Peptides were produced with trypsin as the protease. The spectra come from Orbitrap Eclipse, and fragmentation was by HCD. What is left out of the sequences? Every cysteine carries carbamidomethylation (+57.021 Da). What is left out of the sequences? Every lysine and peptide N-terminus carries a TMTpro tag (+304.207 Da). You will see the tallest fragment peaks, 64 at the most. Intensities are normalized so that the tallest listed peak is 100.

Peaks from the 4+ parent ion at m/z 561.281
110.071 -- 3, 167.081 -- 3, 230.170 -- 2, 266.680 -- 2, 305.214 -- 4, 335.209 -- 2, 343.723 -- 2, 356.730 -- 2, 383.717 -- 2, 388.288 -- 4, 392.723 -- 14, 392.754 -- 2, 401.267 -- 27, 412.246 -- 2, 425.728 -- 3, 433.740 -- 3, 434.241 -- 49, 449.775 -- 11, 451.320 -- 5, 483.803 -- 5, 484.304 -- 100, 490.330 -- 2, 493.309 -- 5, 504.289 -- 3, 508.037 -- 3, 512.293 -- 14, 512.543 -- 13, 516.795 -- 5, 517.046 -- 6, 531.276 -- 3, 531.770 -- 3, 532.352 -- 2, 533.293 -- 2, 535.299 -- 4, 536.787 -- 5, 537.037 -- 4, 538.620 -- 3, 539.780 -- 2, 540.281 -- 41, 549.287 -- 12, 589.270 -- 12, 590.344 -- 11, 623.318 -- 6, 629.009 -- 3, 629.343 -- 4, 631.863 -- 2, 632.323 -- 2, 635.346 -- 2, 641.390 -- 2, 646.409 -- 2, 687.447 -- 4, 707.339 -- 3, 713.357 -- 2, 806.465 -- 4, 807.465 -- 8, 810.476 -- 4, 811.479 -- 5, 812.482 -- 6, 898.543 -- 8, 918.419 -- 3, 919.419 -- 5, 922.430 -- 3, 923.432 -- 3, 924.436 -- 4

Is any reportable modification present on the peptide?
Yes: phosphorylation on T5 and phosphorylation on S9.

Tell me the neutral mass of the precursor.
Applying (m/z − 1.00728) × 4 yields 2241.095 Da.

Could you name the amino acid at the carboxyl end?
K, that is, lysine.

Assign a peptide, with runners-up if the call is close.
* ARHDT[Phospho]PDPS[Phospho]PPRK (0.99)

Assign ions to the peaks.
immonium H: 110.071
b2++: 266.680
intact tag: 305.214
b3++: 335.209
b4-H2O++: 383.717
b4++: 392.723
y4-NH3++: 392.754
y4++: 401.267
b5-H3PO4++: 434.241
y1: 451.320
y6-H3PO4++: 484.304
b2: 532.352
y6++: 533.293
p-H3PO4++++: 536.787
p-H3PO4++++ iso1: 537.037
b7-H3PO4++: 540.281
b7++: 589.270
y8-H3PO4++: 590.344
y3-NH3: 687.447

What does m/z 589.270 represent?
The ion observed at m/z 589.270 is b7++. It represents the first 7 residues (ARHDTPD), charge 2+.

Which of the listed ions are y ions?
y1, y4 and y6.

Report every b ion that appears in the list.
b2, b3, b4 and b7.